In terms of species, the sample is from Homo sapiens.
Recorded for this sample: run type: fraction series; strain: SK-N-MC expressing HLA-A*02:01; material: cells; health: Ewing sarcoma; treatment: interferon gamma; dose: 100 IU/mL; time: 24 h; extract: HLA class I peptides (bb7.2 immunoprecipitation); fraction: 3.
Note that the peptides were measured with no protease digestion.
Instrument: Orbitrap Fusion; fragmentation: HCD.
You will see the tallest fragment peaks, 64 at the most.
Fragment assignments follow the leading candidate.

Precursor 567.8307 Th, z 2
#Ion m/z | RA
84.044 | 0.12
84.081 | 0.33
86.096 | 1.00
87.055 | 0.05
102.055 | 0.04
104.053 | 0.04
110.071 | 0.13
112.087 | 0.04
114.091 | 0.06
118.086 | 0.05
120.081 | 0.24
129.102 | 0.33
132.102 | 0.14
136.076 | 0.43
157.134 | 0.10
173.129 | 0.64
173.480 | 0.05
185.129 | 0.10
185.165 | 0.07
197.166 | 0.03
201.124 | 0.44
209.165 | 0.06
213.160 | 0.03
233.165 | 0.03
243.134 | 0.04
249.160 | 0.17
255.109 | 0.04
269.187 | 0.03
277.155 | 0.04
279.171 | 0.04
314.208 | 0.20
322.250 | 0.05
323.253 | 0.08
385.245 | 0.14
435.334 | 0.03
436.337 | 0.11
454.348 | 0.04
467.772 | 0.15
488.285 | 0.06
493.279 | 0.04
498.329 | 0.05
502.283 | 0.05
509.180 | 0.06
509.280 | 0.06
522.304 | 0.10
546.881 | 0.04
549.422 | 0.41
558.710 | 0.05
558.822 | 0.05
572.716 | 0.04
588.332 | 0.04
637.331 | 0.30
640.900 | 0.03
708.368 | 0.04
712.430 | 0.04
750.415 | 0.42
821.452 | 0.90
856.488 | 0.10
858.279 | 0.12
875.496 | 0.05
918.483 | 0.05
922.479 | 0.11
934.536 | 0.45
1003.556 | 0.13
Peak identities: 132.102 y1+ +L; 279.171 y2+ +F; 522.304 y4+ +RS; 637.331 y5+ +D; 750.415 y6+ +I; 821.452 y7+ +A; 934.536 y8+ +I; 467.772 y8++; 201.124 b2+ +SL; 314.208 b3+ +I; 385.245 b4+ +A; 498.329 b5+ +I; 856.488 b8+ +DRS; 1003.556 b9+ +F; 502.283 b9++; 114.091 y1-H2O+; 493.279 b9-H2O++; 173.129 a2+; 558.822 prec-H2O++; 157.134 internal IA-CO; 185.129 internal IA; 86.096 imm(L/I); 112.087 imm(R-NH3); 120.081 imm(F)
Call: SLIAIDRSFL
Match confidence: 99%
Alternative assignments: nothing close
Elemental formula: C52H87N13O15; Mass error: +2.1 ppm; Explained intensity: 62%; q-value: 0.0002; Precursor neutral mass: 1133.647 Da; Stretches of unproven order: S1-L2, R7-S8